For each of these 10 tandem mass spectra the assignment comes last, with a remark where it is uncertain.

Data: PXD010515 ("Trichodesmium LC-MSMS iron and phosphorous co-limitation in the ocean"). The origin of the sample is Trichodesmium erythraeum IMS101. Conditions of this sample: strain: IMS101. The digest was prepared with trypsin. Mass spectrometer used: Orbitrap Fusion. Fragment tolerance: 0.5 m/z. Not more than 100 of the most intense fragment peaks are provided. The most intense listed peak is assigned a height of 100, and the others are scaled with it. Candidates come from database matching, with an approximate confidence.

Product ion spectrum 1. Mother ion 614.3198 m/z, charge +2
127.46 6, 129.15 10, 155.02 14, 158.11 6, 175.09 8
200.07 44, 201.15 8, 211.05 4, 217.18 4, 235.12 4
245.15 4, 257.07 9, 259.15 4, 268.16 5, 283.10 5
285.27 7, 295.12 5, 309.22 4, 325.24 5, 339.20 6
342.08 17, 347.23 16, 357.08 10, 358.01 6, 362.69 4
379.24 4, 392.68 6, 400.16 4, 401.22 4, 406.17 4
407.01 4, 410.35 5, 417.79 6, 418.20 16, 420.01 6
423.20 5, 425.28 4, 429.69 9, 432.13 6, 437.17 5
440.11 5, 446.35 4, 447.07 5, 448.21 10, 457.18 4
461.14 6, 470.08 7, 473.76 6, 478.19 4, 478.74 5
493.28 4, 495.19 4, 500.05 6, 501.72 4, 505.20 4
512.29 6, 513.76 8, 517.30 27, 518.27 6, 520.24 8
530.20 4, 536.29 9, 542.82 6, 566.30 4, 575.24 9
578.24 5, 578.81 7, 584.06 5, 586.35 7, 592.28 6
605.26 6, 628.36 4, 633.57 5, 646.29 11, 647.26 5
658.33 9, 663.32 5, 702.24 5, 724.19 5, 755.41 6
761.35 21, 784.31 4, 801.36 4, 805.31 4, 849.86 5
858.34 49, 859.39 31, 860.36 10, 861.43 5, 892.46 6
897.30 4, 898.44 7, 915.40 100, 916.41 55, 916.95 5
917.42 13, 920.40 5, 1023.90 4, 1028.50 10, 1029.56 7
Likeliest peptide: GAALGPDEVAATR
Assignment confidence: 0.99
Formula: C51H86N16O19
Theoretical neutral mass: 1226.6255 Da
Cleavages seen: 10 of 12
Source protein: Transketolase (Tery_0450, Q119B5)
Termini: one end was not made by the enzyme
Fragment annotation: 175.09 is y1; 347.23 is y3; 418.20 is y4; 517.30 is y5; 646.29 is y6; 761.35 is y7; 858.34 is y8; 429.69 is y8 2+; 915.40 is y9; 1028.50 is y10; 129.15 is b2; 200.07 is b3; 158.11 is y1-NH3; 259.15 is y2-NH3; 400.16 is y4-H2O; 401.22 is y4-NH3; 628.36 is y6-H2O; 898.44 is y9-NH3; 295.12 is b4-H2O; 518.27 is y5 M+1; 647.26 is y6 M+1; 859.39 is y8 M+1; 916.41 is y9 M+1; 1029.56 is y10 M+1

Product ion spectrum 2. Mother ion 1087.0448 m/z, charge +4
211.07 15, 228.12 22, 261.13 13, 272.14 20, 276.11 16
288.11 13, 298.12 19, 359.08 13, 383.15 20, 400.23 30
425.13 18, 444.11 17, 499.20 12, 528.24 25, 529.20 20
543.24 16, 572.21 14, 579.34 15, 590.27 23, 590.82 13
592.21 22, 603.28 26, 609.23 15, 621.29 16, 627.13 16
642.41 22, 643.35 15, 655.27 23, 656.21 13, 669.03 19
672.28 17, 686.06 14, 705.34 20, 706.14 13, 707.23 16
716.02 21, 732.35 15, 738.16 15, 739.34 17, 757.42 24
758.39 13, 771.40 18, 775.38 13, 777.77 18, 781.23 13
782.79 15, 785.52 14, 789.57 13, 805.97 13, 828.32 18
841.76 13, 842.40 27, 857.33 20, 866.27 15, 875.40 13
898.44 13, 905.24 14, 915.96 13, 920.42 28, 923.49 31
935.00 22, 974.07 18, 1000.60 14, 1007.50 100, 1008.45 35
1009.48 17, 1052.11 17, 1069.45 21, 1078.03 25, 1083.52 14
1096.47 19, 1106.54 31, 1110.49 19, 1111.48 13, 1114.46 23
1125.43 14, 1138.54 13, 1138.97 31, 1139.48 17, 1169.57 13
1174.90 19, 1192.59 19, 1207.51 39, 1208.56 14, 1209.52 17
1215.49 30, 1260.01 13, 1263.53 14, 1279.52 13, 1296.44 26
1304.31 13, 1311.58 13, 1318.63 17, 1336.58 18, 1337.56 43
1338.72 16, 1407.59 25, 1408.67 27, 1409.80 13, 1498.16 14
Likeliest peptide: LTTPLKEESTDVNLGLDLEGKEPEDNVAETVSYDLEKPR via the M+1 peak
Assignment confidence: 0.50
Alternative assignments: LTTPLKEESTDVNLGLDLEGKEPEDN(deam)VAETVSYDLEKPR - 0.20; LTTPLKEESTDVN(deam)LGLDLEGKEPEDNVAETVSYDLEKPR - 0.10
Fragment annotation (best match): 272.14 is y2; 400.23 is y3; 642.41 is y5; 757.42 is y6; 920.42 is y7; 1007.50 is y8; 1106.54 is y9; 1207.51 is y10; 1336.58 is y11; 1407.59 is y12; 1138.97 is y20 2+; 1215.49 is b11; 771.40 is b14 2+; 1192.59 is b22 2+; 739.34 is y6-H2O; 1318.63 is y11-H2O; 298.12 is b3-H2O; 1083.52 is b10-NH3; 288.11 is a3; 758.39 is y6 M+1; 1008.45 is y8 M+1; 1208.56 is y10 M+1

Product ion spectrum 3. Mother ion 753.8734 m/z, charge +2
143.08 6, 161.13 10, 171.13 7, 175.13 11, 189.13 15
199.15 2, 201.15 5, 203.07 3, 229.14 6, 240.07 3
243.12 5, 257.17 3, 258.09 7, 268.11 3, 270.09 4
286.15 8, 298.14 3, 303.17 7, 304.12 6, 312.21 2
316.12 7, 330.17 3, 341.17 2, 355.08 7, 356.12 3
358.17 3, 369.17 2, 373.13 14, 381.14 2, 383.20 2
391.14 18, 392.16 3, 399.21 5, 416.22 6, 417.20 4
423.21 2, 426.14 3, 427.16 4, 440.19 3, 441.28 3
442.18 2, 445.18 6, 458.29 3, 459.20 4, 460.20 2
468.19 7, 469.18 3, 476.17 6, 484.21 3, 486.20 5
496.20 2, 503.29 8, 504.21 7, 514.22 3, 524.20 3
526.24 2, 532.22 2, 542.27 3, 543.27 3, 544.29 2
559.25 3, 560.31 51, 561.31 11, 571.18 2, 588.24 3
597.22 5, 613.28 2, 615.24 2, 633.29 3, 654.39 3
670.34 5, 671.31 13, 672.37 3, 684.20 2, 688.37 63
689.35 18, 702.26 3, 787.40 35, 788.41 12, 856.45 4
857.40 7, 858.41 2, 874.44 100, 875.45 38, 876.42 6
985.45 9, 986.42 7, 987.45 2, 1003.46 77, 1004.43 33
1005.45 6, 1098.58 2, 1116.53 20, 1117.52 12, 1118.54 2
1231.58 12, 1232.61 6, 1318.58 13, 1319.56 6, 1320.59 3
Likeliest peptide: STSDLESVQGSIQR
Assignment confidence: 0.99
Formula: C60H103N19O26
Theoretical neutral mass: 1505.7322 Da
Cleavages seen: 12 of 13
Source protein: Phycobilisome protein (Tery_0996, Q117F0)
Termini: one end was not made by the enzyme
Fragment annotation: 175.13 is y1; 303.17 is y2; 416.22 is y3; 503.29 is y4; 560.31 is y5; 688.37 is y6; 787.40 is y7; 874.44 is y8; 1003.46 is y9; 1116.53 is y10; 1231.58 is y11; 1318.58 is y12; 189.13 is b2; 391.14 is b4; 504.21 is b5; 633.29 is b6; 286.15 is y2-NH3; 399.21 is y3-NH3; 542.27 is y5-H2O; 543.27 is y5-NH3; 670.34 is y6-H2O; 671.31 is y6-NH3; 856.45 is y8-H2O; 857.40 is y8-NH3; 985.45 is y9-H2O; 1098.58 is y10-H2O; 171.13 is b2-H2O; 258.09 is b3-H2O; 373.13 is b4-H2O; 615.24 is b6-H2O; 702.26 is b7-H2O; 161.13 is a2; 476.17 is a5; 392.16 is b4 M+1; 561.31 is y5 M+1; 672.37 is y6-NH3 M+1; 689.35 is y6 M+1; 788.41 is y7 M+1; 858.41 is y8-NH3 M+1; 875.45 is y8 M+1; 1117.52 is y10 M+1; 1232.61 is y11 M+1; 1319.56 is y12 M+1

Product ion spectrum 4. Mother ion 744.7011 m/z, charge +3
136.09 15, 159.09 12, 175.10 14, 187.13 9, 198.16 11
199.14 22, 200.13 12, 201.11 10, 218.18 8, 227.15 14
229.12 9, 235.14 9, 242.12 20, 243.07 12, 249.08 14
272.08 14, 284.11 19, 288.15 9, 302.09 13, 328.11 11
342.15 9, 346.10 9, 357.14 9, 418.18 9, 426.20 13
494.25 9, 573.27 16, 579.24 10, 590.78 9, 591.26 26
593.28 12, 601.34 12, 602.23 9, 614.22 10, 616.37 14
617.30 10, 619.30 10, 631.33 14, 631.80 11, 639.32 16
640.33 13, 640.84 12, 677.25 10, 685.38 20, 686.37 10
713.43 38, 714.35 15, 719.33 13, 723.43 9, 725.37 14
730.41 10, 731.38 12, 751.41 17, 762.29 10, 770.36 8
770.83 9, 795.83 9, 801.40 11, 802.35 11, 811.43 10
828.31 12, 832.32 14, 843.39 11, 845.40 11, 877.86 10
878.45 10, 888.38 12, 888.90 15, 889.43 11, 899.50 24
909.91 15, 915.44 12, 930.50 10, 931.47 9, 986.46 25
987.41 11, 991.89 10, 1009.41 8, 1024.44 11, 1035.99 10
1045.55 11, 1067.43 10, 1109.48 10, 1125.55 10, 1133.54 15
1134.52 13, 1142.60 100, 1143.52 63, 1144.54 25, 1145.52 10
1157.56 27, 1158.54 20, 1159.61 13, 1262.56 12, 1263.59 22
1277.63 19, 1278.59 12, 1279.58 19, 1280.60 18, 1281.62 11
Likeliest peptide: VSDLYDM(ox)IHPNSLN(deam)NLTIR
Assignment confidence: 0.45
Alternative assignments: VSDLYDM(ox)IHPN(deam)SLNNLTIR - 0.35; VSDLYDM(ox)IHPNSLNN(deam)LTIR - 0.15
Too few site-determining ions to place the modification firmly.
Source protein: 1-Cys peroxiredoxin (Tery_5038, Q10UX6)
Fragment annotation (best match): 175.10 is y1; 288.15 is y2; 616.37 is y5; 731.38 is y6; 1045.55 is y9; 1142.60 is y10; 1279.58 is y11; 770.36 is y13 2+; 187.13 is b2; 302.09 is b3; 751.41 is b13 2+; 713.43 is y6-H2O; 284.11 is b3-H2O; 159.09 is a2; 136.09 is immonium Y; 714.35 is y6-H2O M+1; 1143.52 is y10 M+1; 1280.60 is y11 M+1

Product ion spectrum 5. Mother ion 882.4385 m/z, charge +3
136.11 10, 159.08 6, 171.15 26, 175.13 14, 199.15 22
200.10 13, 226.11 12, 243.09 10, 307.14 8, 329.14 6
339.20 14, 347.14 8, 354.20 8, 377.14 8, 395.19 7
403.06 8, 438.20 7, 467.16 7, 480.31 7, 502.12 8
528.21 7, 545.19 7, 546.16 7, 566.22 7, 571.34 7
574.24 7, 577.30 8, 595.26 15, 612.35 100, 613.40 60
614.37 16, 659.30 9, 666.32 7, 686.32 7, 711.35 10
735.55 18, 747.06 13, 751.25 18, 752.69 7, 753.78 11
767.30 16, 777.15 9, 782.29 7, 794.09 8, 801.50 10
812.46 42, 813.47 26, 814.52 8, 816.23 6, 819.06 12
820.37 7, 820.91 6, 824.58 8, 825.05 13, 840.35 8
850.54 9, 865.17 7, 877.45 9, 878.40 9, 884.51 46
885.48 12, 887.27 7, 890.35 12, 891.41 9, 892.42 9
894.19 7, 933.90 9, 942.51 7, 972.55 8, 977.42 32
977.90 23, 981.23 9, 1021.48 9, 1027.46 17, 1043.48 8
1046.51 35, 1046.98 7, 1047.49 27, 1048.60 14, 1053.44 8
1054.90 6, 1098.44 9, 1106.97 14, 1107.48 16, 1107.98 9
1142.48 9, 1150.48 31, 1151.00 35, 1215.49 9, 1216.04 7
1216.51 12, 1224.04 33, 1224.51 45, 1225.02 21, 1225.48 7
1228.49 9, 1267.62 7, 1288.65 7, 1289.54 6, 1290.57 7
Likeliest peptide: VVFSC(cam)VSINAEENQYATVPQIVR with a sodium ion in place of a proton (+21.982 Da) (unlocalised)
Assignment confidence: 0.90
Source protein: Uncharacterized protein (Tery_2900, Q110K6)
Fragment annotation: 175.13 is y1; 612.35 is y5; 711.35 is y6; 812.46 is y7; 1046.51 is y9; 1288.65 is y11; 820.37 is y14 2+; 877.45 is y15 2+; 933.90 is y16 2+; 977.42 is y17 2+; 1027.46 is y18 2+; 1107.48 is y19 2+; 1151.00 is y20 2+; 1224.51 is y21 2+; 199.15 is b2; 892.42 is b8; 1228.49 is b11; 595.26 is y5-NH3; 171.15 is a2; 136.11 is immonium Y; 813.47 is y7 M+1; 1289.54 is y11 M+1

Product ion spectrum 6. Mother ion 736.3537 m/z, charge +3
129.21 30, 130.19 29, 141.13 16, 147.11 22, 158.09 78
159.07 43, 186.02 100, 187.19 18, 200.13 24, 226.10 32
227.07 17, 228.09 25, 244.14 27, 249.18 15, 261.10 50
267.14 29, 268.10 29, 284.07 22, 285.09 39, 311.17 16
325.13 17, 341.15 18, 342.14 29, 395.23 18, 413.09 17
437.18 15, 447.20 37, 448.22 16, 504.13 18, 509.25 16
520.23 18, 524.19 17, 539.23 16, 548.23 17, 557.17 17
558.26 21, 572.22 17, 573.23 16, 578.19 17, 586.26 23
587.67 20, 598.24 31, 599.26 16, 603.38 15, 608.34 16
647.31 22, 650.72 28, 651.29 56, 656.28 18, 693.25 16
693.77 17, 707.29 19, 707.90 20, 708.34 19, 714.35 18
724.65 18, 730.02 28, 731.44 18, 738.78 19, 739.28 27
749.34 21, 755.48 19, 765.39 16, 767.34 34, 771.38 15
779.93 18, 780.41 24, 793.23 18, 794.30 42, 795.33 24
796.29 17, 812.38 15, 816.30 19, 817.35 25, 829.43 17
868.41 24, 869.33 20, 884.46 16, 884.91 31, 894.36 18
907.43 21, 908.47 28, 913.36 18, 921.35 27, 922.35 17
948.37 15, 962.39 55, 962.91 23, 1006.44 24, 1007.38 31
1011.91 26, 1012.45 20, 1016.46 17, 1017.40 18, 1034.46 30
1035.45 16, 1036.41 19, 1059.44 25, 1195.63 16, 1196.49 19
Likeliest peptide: NAVGVSNEQLHEIFAEWNK + a sodium ion in place of a proton (+21.982 Da) (site open)
Assignment confidence: 0.90
Source protein: 6-phosphogluconate dehydrogenase, decarboxylating (Tery_1834, Q114I4)
Fragment annotation: 147.11 is y1; 261.10 is y2; 447.20 is y3; 647.31 is y5; 794.30 is y6; 907.43 is y7; 1036.41 is y8; 962.39 is y16 2+; 1011.91 is y17 2+; 186.02 is b2; 285.09 is b3; 342.14 is b4; 793.23 is b8; 921.35 is b9; 1034.46 is b10; 586.26 is b11 2+; 651.29 is b12 2+; 707.29 is b13 2+; 816.30 is b15 2+; 558.26 is y4-H2O; 267.14 is b3-H2O; 325.13 is b4-NH3; 1016.46 is b10-H2O; 158.09 is a2; 159.07 is immonium W; 795.33 is y6 M+1; 922.35 is b9 M+1; 1035.45 is b10 M+1

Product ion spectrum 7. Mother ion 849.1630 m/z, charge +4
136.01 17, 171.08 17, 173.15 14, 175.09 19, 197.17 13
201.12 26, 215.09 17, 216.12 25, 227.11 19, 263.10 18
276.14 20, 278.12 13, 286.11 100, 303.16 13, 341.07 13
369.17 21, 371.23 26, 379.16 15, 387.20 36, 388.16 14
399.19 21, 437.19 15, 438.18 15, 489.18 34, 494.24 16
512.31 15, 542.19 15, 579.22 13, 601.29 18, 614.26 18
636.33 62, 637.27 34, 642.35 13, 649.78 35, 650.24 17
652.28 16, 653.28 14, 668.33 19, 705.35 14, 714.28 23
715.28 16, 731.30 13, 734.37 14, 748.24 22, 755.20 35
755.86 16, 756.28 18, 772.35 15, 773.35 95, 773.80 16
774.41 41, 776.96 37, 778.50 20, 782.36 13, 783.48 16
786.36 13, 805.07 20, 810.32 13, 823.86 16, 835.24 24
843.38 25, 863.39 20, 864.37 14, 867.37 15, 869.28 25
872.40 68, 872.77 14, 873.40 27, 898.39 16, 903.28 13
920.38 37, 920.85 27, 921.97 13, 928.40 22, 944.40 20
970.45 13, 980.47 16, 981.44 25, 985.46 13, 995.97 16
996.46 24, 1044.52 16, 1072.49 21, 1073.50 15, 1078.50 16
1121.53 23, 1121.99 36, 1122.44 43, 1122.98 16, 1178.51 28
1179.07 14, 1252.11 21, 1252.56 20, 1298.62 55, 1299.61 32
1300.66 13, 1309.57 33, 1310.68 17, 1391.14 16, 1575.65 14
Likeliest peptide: IGDITNYDFLSTTLHQFEPESIVHFGEQR
Assignment confidence: 0.99
Formula: C153H225N39O49
Theoretical neutral mass: 3392.6313 Da
Cleavages seen: 20 of 28
Source protein: UDP-sulfoquinovose synthase (Tery_0398, Q119G0)
Termini: one end was not made by the enzyme
Fragment annotation: 175.09 is y1; 303.16 is y2; 489.18 is y4; 636.33 is y5; 773.35 is y6; 387.20 is y6 2+; 872.40 is y7; 985.46 is y8; 1072.49 is y9; 601.29 is y10 2+; 1298.62 is y11; 649.78 is y11 2+; 714.28 is y12 2+; 920.38 is y15 2+; 1078.50 is y18 2+; 1121.99 is y19 2+; 1252.11 is y21 2+; 1309.57 is y22 2+; 1391.14 is y23 2+; 171.08 is b2; 286.11 is b3; 399.19 is b4; 614.26 is b6; 1252.56 is b22-H2O 2+; 371.23 is a4; 136.01 is immonium Y; 637.27 is y5 M+1; 1073.50 is y9 M+1; 1299.61 is y11 M+1

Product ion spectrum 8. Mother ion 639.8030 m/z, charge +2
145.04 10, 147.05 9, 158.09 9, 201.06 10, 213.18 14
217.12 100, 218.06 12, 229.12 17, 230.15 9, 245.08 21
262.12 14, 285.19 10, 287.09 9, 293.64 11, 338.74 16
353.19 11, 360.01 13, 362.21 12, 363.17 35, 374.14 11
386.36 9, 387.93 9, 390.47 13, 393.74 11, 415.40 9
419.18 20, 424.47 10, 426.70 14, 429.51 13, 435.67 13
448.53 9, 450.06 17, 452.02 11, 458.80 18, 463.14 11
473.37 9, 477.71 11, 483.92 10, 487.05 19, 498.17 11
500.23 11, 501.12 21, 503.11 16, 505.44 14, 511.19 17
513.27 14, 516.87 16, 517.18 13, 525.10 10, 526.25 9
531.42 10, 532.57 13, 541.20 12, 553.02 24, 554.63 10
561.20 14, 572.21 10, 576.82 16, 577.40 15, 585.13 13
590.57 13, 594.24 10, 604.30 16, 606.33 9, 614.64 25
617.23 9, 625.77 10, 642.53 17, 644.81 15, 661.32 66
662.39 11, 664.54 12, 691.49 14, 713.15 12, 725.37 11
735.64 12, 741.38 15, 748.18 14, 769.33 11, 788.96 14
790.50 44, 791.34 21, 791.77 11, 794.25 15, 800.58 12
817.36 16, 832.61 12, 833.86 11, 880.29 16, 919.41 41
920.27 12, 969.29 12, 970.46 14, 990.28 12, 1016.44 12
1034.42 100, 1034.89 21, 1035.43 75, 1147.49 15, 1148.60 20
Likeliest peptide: MIDEEGQITSR
Assignment confidence: 0.99
Formula: C51H87N15O21S
Theoretical neutral mass: 1277.5922 Da
Cleavages seen: 8 of 10
Source protein: Photosystem II reaction center Psb28 protein (psb28, Q112E8)
Termini: one end was not made by the enzyme
Fragment annotation: 262.12 is y2; 363.17 is y3; 604.30 is y5; 661.32 is y6; 790.50 is y7; 919.41 is y8; 1034.42 is y9; 1147.49 is y10; 245.08 is b2; 158.09 is y1-NH3; 1016.44 is y9-H2O; 217.12 is a2; 662.39 is y6 M+1; 791.34 is y7 M+1; 920.27 is y8 M+1

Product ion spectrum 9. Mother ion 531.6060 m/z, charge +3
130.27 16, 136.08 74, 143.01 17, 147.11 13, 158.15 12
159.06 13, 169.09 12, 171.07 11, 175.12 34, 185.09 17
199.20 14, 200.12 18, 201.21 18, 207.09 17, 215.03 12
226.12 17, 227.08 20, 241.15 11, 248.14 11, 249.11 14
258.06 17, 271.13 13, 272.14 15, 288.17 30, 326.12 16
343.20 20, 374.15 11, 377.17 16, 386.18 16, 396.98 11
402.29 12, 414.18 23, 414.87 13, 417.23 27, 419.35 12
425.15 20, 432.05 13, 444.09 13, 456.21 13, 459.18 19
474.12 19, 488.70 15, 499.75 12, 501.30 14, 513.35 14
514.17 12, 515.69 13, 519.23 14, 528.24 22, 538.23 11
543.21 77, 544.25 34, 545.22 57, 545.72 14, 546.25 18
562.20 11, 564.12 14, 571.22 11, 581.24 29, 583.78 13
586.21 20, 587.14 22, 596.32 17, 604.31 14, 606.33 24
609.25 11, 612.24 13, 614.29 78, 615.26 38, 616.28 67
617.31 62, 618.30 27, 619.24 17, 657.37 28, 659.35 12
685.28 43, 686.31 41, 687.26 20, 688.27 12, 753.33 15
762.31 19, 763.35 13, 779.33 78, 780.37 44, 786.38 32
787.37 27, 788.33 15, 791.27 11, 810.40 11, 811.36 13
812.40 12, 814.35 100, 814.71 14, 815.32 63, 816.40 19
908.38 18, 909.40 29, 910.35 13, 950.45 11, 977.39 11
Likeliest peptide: RSGIEAAEYAQELR
Assignment confidence: 0.99
Formula: C67H109N21O24
Theoretical neutral mass: 1591.7954 Da
Cleavages seen: 10 of 13
Source protein: Aspartyl/glutamyl-tRNA(Asn/Gln) amidotransferase subunit B (gatB, Q10XY9)
Termini: one end was not made by the enzyme
Fragment annotation: 175.12 is y1; 288.17 is y2; 417.23 is y3; 545.22 is y4; 616.28 is y5; 779.33 is y6; 908.38 is y7; 414.18 is b4; 543.21 is b5; 272.14 is b5 2+; 614.29 is b6; 685.28 is b7; 343.20 is b7 2+; 814.35 is b8; 977.39 is b9; 271.13 is y2-NH3; 528.24 is y4-NH3; 762.31 is y6-NH3; 226.12 is b2-H2O; 227.08 is b2-NH3; 136.08 is immonium Y; 544.25 is b5 M+1; 615.26 is b6 M+1; 780.37 is y6 M+1

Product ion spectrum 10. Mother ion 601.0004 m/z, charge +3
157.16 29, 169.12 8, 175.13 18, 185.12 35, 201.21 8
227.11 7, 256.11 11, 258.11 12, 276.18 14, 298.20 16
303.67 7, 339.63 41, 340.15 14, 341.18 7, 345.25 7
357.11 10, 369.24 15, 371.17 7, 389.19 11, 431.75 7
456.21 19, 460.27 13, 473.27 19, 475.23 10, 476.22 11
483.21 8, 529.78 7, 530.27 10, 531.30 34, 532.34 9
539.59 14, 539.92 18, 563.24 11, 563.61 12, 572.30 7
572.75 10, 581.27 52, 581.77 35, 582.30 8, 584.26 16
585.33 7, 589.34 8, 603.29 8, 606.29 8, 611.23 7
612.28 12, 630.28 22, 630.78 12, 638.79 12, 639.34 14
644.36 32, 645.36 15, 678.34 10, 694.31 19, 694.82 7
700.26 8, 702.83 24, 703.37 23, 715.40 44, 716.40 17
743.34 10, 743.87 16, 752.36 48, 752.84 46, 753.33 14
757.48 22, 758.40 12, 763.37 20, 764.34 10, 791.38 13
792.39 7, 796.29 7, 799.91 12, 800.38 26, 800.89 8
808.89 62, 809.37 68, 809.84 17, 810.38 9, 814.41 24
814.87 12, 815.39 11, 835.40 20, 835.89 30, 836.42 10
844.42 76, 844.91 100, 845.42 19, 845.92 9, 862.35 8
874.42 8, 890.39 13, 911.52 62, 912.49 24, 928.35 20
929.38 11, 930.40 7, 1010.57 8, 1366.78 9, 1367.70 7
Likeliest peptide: IALVQDLVPVLEQVAR plus a calcium ion in place of two protons (+37.947 Da), site not determined
Assignment confidence: 0.90
Source protein: Chaperonin GroEL 2 (groEL2, Q10WQ4)
Fragment annotation: 175.13 is y1; 345.25 is y3; 473.27 is y4; 715.40 is y6; 814.41 is y7; 911.52 is y8; 1010.57 is y9; 638.79 is y11 2+; 702.83 is y12 2+; 752.36 is y13 2+; 809.37 is y14 2+; 844.91 is y15 2+; 185.12 is b2; 298.20 is b3; 678.34 is b6; 339.63 is b6 2+; 791.38 is b7; 890.39 is b8; 584.26 is y5-H2O; 157.16 is a2 or y1-H2O; 456.21 is y8 2+ or y4-NH3; 716.40 is y6 M+1; 792.39 is b7 M+1; 912.49 is y8 M+1